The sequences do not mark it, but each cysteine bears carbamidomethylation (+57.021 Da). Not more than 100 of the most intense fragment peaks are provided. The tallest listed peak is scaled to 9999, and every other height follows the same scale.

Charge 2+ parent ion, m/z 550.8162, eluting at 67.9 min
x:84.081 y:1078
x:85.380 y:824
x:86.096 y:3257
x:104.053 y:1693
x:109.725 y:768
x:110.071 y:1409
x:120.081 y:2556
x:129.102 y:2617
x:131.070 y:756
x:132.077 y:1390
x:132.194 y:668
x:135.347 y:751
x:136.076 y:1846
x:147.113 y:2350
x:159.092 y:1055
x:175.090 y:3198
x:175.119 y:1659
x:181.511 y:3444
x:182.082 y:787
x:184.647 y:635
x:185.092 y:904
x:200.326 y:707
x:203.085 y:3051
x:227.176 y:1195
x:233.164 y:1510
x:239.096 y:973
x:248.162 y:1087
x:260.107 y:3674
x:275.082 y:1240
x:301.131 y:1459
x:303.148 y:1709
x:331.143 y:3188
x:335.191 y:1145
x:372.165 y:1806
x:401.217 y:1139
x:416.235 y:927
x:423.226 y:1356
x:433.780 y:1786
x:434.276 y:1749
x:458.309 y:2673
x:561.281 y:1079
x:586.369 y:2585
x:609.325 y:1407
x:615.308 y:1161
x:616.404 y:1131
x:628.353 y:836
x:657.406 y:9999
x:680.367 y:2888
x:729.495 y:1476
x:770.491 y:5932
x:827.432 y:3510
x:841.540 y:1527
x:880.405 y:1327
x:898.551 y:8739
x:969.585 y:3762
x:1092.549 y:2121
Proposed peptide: MAGAIAQGLIR - 99%
Precursor error: +0.6 ppm | Matched intensity: 49% | Bond coverage: 8 of 10 | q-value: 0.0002 | Protein: Pyrroline-5-carboxylate reductase 3 (PYCR3, Q53H96) | Location: 19-29 | Species: Homo sapiens | Order taken from the database: G8-I10
Assigned peaks:
- 86.096: immonium L/I
- 104.053: immonium M
- 175.090: a2
- 175.119: y1
- 203.085: b2
- 227.176: internal LI
- 260.107: b3
- 303.148: a4
- 331.143: b4
- 458.309: y4
- 586.369: y5
- 657.406: y6
- 770.491: y7
- 898.551: y9
- 969.585: y10
Probably mixed in: NCFASVFEK [z=2] - y1 147.113, b2 275.082, y3 423.226, y5 609.325, y6 680.367, y7 827.432

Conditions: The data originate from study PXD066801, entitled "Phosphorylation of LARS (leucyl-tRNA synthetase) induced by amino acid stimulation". Sampled organism(s): Homo sapiens. Conditions of this sample: strain: HEK293T; material: cells; genotype: overexpression of FLAG-tagged LARS; extract: anti-FLAG affinity purification, in-gel digest of LARS band. Peptides were produced with trypsin as the protease. Instrument for these spectra: Orbitrap Eclipse.